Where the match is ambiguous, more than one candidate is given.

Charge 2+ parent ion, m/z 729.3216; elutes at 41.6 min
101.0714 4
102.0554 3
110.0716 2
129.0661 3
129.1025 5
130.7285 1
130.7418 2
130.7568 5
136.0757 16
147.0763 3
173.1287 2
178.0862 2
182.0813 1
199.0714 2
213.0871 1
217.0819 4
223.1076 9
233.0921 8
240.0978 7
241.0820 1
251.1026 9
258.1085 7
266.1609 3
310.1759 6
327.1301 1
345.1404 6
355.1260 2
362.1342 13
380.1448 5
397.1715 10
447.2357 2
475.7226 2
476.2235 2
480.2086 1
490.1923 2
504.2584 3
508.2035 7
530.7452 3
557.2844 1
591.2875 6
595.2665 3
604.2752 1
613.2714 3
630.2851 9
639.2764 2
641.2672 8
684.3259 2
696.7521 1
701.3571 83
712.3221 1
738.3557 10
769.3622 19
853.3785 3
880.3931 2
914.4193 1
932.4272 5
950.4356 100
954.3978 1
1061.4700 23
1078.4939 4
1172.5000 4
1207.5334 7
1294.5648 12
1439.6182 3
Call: YSEQPDFSGHKY 99%
Modifications: none
Formula: C66H88N16O22
Monoisotopic mass: 1456.6259 Da
Explained intensity: 65%
Cleavages seen: 11 of 11
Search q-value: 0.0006
Species: Homo sapiens
Neutral mass: 1456.629 Da
Explained peaks: {"101.0714": "Imm-Q", "102.0554": "Imm-E", "110.0716": "Imm-H", "136.0757": "Imm-Y", "182.0813": "y1", "199.0714": "internal SE-H2O", "213.0871": "internal PD", "217.0819": "internal SE", "223.1076": "a2", "233.0921": "b2-H2O", "240.0978": "internal EQ-H2O", "251.1026": "b2", "258.1085": "internal EQ", "266.1609": "internal HK", "310.1759": "y2", "327.1301": "internal SEQ-H2O", "345.1404": "internal SEQ", "362.1342": "b3-H2O", "380.1448": "b3", "447.2357": "y3", "475.7226": "y8++", "480.2086": "a4", "490.1923": "b4-H2O", "504.2584": "y4", "508.2035": "b4", "530.7452": "y9-H2O++", "591.2875": "y5", "595.2665": "y10-H2O++", "604.2752": "y10++", "639.2764": "y11-NH3++", "641.2672": "internal PDFSGH", "738.3557": "y6", "853.3785": "y7", "932.4272": "y8-H2O", "950.4356": "y8", "1061.4700": "y9-NH3", "1078.4939": "y9", "1207.5334": "y10", "1294.5648": "y11"}

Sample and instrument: Sample organism: Homo sapiens. The sample: material: lung tumor tissue; clinical group: non-small cell lung carcinoma; extract: MHC class I immunoprecipitation (W6/32), eluted peptides. Protease: none. MS instrument: orbitrap.